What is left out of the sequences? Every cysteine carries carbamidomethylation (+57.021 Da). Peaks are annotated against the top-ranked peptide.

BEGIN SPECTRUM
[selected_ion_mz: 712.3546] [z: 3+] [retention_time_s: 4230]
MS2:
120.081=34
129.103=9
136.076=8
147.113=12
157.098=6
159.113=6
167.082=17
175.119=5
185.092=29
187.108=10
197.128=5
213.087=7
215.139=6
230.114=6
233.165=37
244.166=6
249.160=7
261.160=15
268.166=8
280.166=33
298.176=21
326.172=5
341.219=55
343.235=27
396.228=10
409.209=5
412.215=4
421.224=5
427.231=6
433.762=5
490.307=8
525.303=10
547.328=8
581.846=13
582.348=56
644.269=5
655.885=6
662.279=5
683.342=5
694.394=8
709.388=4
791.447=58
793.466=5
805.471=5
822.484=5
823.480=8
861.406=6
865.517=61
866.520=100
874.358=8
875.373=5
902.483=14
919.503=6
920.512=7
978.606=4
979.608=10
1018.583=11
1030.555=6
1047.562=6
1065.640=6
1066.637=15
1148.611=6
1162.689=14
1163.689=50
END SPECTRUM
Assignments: [(120.081, "immonium F"), (129.103, "y1-H2O+"), (147.113, "y1+"), (159.113, "a2+"), (187.108, "b2+"), (268.166, "b3-H2O+"), (326.172, "int PDL"), (343.235, "y3+"), (396.228, "y7++"), (490.307, "y4+"), (547.328, "y5+"), (644.269, "b6-H2O+"), (662.279, "b6+"), (683.342, "int PDLTQQ"), (694.394, "y6+"), (791.447, "y7+"), (874.358, "b8+"), (902.483, "y8-NH3+"), (919.503, "y8+"), (1047.562, "y9+"), (1148.611, "y10+")]
Candidates, best first:
1) VSVTDCPDLTQQPFGFPVK (almost certain, 99%)
Elemental formula: C96H147N23O30S | Theoretical neutral mass: 2134.0405 Da | Bond coverage: 12 of 18 | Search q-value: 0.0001 | Protein: Ester hydrolase C11orf54 homolog (zgc:85789, Q6NWE0) | Location: 37-55 | Residues whose order the peaks leave open: V1-S2, V3-C6, P7-D8, P17-V18

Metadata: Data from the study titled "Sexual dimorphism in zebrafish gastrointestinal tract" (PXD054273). Sample organism: Danio rerio. Proteolysis was carried out with trypsin. Tandem mass spectra were obtained on Q Exactive HF by means of HCD fragmentation.